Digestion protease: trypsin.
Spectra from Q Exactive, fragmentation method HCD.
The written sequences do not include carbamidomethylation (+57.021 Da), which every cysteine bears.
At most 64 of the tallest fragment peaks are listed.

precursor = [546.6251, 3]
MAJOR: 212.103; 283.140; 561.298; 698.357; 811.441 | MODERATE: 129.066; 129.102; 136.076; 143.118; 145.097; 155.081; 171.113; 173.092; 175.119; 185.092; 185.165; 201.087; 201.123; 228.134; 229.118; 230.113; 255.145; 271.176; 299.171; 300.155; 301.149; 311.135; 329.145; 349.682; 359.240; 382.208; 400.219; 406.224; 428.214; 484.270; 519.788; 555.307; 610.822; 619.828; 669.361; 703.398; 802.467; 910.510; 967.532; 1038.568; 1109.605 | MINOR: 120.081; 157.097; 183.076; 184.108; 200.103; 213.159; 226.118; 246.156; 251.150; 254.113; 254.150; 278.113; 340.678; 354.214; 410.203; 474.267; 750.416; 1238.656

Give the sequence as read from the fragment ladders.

The precursor's neutral mass is 1636.853 Da, given m/z 546.6251 and charge 3+.

y ions in order from the C-terminus, measured from water plus a proton (19.018):
y1 175.119: +156.101 = R
y2 246.156: +71.037 = A
y3 359.240: +113.084 = L/I
y4 474.267: +115.027 = D
y5 561.298: +87.031 = S
y6 698.357: +137.059 = H
y7 811.441: +113.084 = L/I
y8 910.510: +99.069 = V
y9 967.532: +57.022 = G
y10 1038.568: +71.036 = A
y11 1109.605: +71.037 = A
y12 1238.656: +129.051 = E
From: last y ion; to: whole peptide (MH+); difference: 399.20 = an open gap

Reading from the N-terminal end, the b series starts at a proton (1.007):
b 129.066: +128.059 = possibly Q, or A + G (order not shown)
b 230.113: +101.047 = T
b 301.149: +71.036 = A
b 400.219: +99.070 = V

These singly charged ions give only part of the sequence: [gap 128.059]TAVEAAGVLHSDLAR. L = Leu or Ile.

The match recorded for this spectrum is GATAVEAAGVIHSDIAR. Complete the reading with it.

128.059: GA, 128.059 by calculation
The peptide's calculated mass is 1636.853 Da.

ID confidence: 0.99
Fragment assignments: y6 = 698.357; y7 = 811.441; b3-H2O = 212.103; y5 = 561.298; b4-H2O = 283.140; y9 = 967.532; y6(2+) = 349.682; int(AT) = 173.092; y11(2+) = 555.307; y3 = 359.240; b3 = 230.113; y10(2+) = 519.788; y12(2+) = 619.828; int(VE) = 229.118; y9(2+) = 484.270; int(AT-CO) = 145.097; y12-H2O(2+) = 610.822; int(AVE) = 300.155; int(AV-CO) = 143.118; y10 = 1038.568; int(GV-CO) = 129.102; y11 = 1109.605; y13(2+) = 669.361; int(VI-CO) = 185.165; y1 = 175.119; int(VE-CO) = 201.123; b4 = 301.149; int(AAGV) = 299.171; b5-H2O = 382.208; int(AT-H2O) = 155.081; int(AV) = 171.113; b2 = 129.066; y7(2+) = 406.224; y8 = 910.510; int(AGV) = 228.134; b5 = 400.219; int(EA) = 201.087; int(EAAG) = 329.145; int(VI) = 213.159; y4 = 474.267; y6-H2O(2+) = 340.678; int(AAG) = 200.103; y2 = 246.156; y12 = 1238.656; int(EA-H2O) = 183.076; int(IH) = 251.150; int(GV) = 157.097